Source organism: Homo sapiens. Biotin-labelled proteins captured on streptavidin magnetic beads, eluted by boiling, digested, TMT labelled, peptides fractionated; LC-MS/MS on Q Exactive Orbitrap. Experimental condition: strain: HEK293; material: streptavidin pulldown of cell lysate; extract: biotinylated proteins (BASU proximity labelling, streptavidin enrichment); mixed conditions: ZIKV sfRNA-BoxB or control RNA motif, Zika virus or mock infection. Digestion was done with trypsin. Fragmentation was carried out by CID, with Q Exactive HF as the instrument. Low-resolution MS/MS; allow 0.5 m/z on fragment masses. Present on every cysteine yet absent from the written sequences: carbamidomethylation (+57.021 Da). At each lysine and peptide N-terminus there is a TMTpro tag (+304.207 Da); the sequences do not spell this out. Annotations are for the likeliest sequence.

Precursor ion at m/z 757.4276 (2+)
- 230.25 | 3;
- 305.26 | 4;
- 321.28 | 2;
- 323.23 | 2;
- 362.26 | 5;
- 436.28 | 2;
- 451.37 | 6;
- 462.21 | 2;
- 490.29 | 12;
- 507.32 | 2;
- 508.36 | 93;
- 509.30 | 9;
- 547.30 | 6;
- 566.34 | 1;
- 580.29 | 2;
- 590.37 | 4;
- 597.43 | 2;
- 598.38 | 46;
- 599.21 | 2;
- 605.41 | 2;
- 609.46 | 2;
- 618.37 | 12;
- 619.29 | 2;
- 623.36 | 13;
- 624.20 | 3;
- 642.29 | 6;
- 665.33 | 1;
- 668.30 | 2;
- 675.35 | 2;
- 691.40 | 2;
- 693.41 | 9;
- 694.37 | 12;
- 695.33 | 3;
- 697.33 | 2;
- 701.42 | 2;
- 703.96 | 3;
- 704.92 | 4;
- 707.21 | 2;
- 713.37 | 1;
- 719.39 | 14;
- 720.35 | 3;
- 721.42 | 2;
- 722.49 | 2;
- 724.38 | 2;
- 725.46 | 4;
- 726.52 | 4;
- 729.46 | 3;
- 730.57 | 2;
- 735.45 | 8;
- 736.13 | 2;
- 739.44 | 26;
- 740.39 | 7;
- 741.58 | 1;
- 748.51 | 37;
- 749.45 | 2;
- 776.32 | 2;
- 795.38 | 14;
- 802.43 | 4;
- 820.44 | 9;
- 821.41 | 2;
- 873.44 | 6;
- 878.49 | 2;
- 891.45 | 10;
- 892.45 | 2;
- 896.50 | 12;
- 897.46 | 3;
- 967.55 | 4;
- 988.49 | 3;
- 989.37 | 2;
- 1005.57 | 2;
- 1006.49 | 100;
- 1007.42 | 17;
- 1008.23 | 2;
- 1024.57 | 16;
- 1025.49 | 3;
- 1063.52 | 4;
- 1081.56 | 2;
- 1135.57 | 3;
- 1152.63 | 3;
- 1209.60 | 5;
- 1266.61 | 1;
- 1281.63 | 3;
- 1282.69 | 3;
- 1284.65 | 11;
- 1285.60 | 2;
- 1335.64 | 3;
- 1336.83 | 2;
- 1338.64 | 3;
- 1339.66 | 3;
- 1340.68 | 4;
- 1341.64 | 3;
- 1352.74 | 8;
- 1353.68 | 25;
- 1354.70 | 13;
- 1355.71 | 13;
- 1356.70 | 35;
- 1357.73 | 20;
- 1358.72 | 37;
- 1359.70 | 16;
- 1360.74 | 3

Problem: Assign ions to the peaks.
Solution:
- 451.37: y1 +K
- 508.36: y2 +G
- 623.36: y3 +D
- 694.37: y4 +A
- 795.38: y5 +T
- 896.50: y6 +T
- 967.55: y7 +A
- 1024.57: y8 +G
- 1152.63: y9 +Q
- 362.26: b1 +G
- 490.29: b2 +Q
- 547.30: b3 +G
- 618.37: b4 +A
- 719.39: b5 +T
- 820.44: b6 +T
- 891.45: b7 +A
- 1006.49: b8 +D
- 1063.52: b9 +G
- 1135.57: y9-NH3
- 701.42: b5-H2O
- 802.43: b6-H2O
- 873.44: b7-H2O
- 988.49: b8-H2O
- 590.37: a4
- 748.51: prec-H2O^2
- 509.30: y2 iso1
- 619.29: b4 iso1
- 624.20: y3 iso1
- 695.33: y4 iso1
- 720.35: b5 iso1
- 821.41: b6 iso1
- 892.45: b7 iso1
- 897.46: y6 iso1
- 1007.42: b8 iso1
- 1025.49: y8 iso1

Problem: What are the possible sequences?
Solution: {"GQGATTADGK": "confident, 99%"}

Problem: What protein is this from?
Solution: Transcription initiation factor TFIID subunit 6 (TAF6, P49848), residues 182 to 191.